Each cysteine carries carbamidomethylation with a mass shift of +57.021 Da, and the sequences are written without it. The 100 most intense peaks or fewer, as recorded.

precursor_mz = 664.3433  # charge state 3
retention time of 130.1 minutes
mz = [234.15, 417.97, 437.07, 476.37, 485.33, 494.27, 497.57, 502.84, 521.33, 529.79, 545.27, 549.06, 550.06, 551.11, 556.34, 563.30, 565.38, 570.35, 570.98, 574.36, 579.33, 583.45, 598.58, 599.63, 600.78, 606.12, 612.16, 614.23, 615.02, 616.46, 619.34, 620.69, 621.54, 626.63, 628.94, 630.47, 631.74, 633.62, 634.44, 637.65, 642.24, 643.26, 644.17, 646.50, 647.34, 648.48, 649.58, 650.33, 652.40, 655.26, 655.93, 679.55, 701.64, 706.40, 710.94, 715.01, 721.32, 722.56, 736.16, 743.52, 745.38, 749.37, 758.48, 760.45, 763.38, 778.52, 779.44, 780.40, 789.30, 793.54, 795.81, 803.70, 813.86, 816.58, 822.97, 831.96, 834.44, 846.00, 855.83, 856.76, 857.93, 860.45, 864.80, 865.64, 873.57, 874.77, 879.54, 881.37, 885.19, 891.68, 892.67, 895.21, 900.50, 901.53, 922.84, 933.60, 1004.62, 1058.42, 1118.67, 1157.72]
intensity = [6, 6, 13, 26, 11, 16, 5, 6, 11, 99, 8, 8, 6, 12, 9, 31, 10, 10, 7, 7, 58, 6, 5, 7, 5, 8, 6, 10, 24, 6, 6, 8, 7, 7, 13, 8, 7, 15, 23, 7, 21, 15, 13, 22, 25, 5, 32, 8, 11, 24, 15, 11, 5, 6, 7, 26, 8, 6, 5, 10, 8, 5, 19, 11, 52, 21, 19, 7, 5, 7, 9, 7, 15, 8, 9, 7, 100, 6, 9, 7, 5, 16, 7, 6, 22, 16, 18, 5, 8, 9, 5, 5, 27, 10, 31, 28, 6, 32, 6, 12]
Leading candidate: (+43.01)-MNKTELINAVAEASELSK - toss-up, 55%; or MNK(+43.01)TELINAVAEASELSK - long shot, 20%
The site of the modification is ambiguous.
Ions assigned, taking the likeliest candidate: y2 at 234.15, y4 at 476.37, y10++ at 502.84, b9++ at 529.79, y5-H2O at 545.27, y5 at 563.30, b10++ at 579.33, b11++ at 615.02, y6 at 634.44, b5 at 647.34, b5 13C at 648.48, b12++ at 679.55, b13++ at 715.01, b14++ at 758.48, b6 at 760.45, y7 at 763.38, b15++ at 822.97, y8 at 834.44, b7 at 873.57, b16++ at 879.54, b17++ at 922.84, y9 at 933.60, y10 at 1004.62, b9 at 1058.42, y11 at 1118.67, b10 at 1157.72

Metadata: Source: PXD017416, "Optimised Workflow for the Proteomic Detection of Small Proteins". Species: Bacillus subtilis subsp. subtilis str. 168. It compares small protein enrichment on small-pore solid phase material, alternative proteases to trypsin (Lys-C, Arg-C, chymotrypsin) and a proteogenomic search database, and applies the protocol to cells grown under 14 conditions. Digestion of the proteins employed trypsin. These are CID spectra. Low-resolution MS/MS; allow 0.5 m/z on fragment masses.